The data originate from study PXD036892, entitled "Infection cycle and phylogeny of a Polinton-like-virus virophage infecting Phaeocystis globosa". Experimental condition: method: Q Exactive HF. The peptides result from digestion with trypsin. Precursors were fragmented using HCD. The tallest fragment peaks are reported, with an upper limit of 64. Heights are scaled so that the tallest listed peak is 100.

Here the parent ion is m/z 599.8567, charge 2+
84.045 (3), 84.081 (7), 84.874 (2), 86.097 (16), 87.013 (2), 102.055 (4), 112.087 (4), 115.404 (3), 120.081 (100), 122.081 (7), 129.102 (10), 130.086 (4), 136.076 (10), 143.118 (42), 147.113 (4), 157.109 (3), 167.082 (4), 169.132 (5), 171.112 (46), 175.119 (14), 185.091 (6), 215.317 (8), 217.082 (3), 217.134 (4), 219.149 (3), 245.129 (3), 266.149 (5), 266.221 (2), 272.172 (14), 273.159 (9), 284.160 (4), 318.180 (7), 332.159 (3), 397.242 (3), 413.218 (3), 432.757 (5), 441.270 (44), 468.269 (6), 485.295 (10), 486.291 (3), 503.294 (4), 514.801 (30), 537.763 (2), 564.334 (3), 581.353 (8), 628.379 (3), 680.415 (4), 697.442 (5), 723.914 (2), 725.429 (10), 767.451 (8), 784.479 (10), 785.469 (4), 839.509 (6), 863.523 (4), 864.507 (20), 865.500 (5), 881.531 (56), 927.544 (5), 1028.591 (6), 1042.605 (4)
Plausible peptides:
  AVFPSVIGRPR: 0.99
PTMs: none; Chemical formula: C55H91N17O13; Calculated mass: 1197.6982 Da; Explained intensity: 79%; Protein match: Actin (PANT1444_LOCUS18605, A0A6T7U5C1); Position in protein: 30-40; Measured neutral mass: 1197.699 Da
Fragment matches: 175.119 is y1, 272.172 is y2, 485.295 is y4, 697.442 is y6, 784.479 is y7, 881.531 is y8, 441.270 is y8(2+), 1028.591 is y9, 514.801 is y9(2+), 564.334 is y10(2+), 171.112 is b2, 318.180 is b3, 927.544 is b9, 157.109 is y1-H2O, 468.269 is y4-NH3, 581.353 is y5-NH3, 680.415 is y6-NH3, 767.451 is y7-NH3, 863.523 is y8-H2O, 864.507 is y8-NH3, 432.757 is y8-NH3(2+), 143.118 is a2, 167.082 is int PS-H2O, 185.091 is int PS, 217.134 is int FP-CO, 245.129 is int FP, 266.149 is int PSV-H2O, 284.160 is int PSV, 332.159 is int FPS, 397.242 is int PSVI, 86.097 is imm L/I, 112.087 is imm R-NH3, 120.081 is imm F